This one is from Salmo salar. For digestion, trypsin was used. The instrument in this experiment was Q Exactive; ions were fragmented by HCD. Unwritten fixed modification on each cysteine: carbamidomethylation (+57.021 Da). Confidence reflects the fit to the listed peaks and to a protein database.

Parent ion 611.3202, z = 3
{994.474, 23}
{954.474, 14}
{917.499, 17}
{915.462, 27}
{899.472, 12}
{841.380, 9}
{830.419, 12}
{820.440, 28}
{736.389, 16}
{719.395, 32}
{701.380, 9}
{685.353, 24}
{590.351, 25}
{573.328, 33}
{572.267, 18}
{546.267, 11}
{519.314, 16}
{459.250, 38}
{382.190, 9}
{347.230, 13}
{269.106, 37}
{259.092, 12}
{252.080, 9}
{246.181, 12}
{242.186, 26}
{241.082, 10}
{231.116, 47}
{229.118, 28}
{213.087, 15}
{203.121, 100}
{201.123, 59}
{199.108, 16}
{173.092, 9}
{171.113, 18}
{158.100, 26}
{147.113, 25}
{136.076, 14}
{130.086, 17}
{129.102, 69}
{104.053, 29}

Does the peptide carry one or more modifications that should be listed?
None to report.

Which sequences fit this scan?
MVLKAEGADPTEATATVK
Confidence in the match: 99%

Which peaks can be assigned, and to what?
147.113,y1
246.181,y2
347.230,y3
519.314,y5
590.351,y6
719.395,y7
820.440,y8
917.499,y9
459.250,y9++
231.116,b2
915.462,b9
129.102,y1-H2O
130.086,y1-NH3
201.123,y4-NH3++
573.328,y6-NH3
701.380,y7-H2O
203.121,a2
171.113,internal-PT-CO
173.092,internal-AT
199.108,internal-PT
213.087,internal-DP
242.186,internal-LK
104.053,imm. M

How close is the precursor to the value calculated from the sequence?
From the calculated m/z, 611.3205, an error of -0.5 ppm follows.

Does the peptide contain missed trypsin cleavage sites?
The count is 1, after K4.

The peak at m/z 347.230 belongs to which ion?
The signal at m/z 347.230 corresponds to y3, namely the last 3 residues (TVK), charge 1+.